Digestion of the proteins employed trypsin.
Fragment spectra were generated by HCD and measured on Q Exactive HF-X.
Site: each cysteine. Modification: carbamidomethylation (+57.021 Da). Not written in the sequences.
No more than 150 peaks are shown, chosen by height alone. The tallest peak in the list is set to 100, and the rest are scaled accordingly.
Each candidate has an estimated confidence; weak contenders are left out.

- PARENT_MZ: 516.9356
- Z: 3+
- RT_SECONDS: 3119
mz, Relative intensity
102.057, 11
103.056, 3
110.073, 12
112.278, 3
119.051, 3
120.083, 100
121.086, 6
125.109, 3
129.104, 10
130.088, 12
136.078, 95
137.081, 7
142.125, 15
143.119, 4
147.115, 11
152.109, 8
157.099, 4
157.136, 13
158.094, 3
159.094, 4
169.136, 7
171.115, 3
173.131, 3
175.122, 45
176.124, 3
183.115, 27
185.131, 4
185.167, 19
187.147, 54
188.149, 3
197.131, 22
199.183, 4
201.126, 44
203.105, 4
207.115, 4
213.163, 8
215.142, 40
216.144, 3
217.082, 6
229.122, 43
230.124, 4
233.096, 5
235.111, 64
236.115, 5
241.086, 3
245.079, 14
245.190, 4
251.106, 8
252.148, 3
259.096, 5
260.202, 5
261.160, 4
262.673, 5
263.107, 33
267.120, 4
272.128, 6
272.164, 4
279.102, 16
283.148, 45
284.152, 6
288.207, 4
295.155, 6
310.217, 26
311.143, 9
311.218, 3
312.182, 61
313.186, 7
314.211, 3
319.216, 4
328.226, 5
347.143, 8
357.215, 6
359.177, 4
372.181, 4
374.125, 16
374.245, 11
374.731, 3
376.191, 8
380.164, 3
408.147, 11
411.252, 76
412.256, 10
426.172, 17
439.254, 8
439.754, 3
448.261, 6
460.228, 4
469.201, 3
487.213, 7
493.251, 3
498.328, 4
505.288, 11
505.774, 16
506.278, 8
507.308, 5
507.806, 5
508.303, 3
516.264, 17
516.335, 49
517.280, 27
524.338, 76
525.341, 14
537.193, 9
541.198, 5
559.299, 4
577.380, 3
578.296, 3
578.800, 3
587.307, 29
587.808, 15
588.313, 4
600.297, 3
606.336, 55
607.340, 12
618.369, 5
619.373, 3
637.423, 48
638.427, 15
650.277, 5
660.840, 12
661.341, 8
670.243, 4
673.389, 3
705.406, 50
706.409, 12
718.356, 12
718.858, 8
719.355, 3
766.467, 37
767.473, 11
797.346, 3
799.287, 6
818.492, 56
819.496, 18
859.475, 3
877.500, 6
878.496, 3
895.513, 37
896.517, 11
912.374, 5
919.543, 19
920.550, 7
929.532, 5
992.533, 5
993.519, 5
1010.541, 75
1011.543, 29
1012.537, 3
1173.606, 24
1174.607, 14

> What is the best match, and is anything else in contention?
IDFYDEELLVHR
ID confidence: 99%
Could also be: n/a

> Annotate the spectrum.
{"102.057": "imm. E", "110.073": "imm. H", "120.083": "imm. F", "121.086": "imm. F isotope", "136.078": "imm. Y", "137.081": "imm. Y isotope", "158.094": "y1-17", "175.122": "y1", "176.124": "y1 isotope", "185.167": "internal-LV-28", "201.126": "a2", "213.163": "internal-LV", "229.122": "b2", "230.124": "b2 isotope", "235.111": "internal-DF-28", "236.115": "internal-DF-28 isotope", "241.086": "internal-EE-18", "245.079": "internal-DE", "251.106": "internal-YD-28", "259.096": "internal-EE", "262.673": "y4^2+", "263.107": "internal-DF", "279.102": "internal-YD", "283.148": "internal-FY-28", "284.152": "internal-FY-28 isotope", "295.155": "y2-17", "311.143": "internal-FY", "312.182": "y2", "313.186": "y2 isotope", "319.216": "y5^2+", "372.181": "internal-EEL", "374.125": "internal-DEE", "374.731": "y6-18^2+", "376.191": "b3", "408.147": "internal-YDE", "411.252": "y3", "412.256": "y3 isotope", "426.172": "internal-DFY", "439.254": "y7-18^2+", "439.754": "y7-18^2+ isotope", "448.261": "y7^2+", "487.213": "internal-DEEL", "505.774": "y8^2+", "506.278": "y8^2+ isotope", "507.308": "y4-17", "524.338": "y4", "525.341": "y4 isotope", "537.193": "internal-YDEE", "541.198": "internal-DFYD", "578.296": "y9-18^2+", "578.800": "y9-18^2+ isotope", "587.307": "y9^2+", "587.808": "y9^2+ isotope", "588.313": "y9^2+ 2nd isotope", "637.423": "y5", "638.427": "y5 isotope", "660.840": "y10^2+", "661.341": "y10^2+ isotope", "718.356": "y11^2+", "718.858": "y11^2+ isotope", "719.355": "y11^2+ 2nd isotope", "766.467": "y6", "767.473": "y6 isotope", "877.500": "y7-18", "878.496": "y7-18 isotope", "895.513": "y7", "896.517": "y7 isotope", "912.374": "b7", "992.533": "y8-18", "993.519": "y8-17", "1010.541": "y8", "1011.543": "y8 isotope", "1012.537": "y8 2nd isotope", "1173.606": "y9", "1174.607": "y9 isotope"}

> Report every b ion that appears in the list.
b2, b3 and b7.

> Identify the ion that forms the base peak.
m/z 120.083 is due to imm. F, that is, the immonium ion of phenylalanine.